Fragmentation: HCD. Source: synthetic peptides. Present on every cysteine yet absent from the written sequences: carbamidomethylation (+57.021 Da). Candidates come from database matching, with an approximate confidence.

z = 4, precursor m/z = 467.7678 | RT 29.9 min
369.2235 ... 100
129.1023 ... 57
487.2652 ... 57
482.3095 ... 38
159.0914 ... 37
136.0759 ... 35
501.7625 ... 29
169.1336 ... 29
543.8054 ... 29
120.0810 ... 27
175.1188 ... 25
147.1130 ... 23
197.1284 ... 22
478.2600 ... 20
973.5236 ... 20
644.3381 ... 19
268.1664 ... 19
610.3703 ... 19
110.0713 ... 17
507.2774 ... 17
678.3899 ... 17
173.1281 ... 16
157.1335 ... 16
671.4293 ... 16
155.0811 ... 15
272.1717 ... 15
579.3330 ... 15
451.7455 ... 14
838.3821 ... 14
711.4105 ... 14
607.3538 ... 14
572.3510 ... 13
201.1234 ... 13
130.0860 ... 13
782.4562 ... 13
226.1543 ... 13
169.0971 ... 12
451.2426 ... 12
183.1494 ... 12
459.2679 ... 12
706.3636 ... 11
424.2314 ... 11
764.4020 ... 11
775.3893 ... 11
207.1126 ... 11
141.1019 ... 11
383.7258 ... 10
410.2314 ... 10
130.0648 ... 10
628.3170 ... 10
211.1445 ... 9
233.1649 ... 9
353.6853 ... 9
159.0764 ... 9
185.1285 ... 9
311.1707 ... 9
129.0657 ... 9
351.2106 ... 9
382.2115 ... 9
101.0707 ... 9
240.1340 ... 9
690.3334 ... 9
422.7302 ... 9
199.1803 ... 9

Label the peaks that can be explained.
175.1188	y1 +R
272.1717	y2 +P
369.2235	y3 +P
482.3095	y4 +L
610.3703	y5 +Q
711.4105	y6 +T
782.4562	y7 +A
451.2426	b4
706.3636	b7 +PGT
353.6853	b7++
451.7455	b9++ +PV
973.5236	b10 +A
487.2652	b10++
543.8054	b11++ +I
579.3330	b12++ +A
478.2600	b10-H2O++
268.1664	int PVA
101.0707	imm. Q
110.0713	imm. H

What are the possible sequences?
KHGQPGTPVAIATQLPPR 99%
Probable second peptide in the scan: APKPVNAWASSLHSVSSK/4 at m/z 467.25, with y1 147.1130, b2 169.0971, y5 507.2774, b6 607.3538, y6 644.3381, b7 678.3899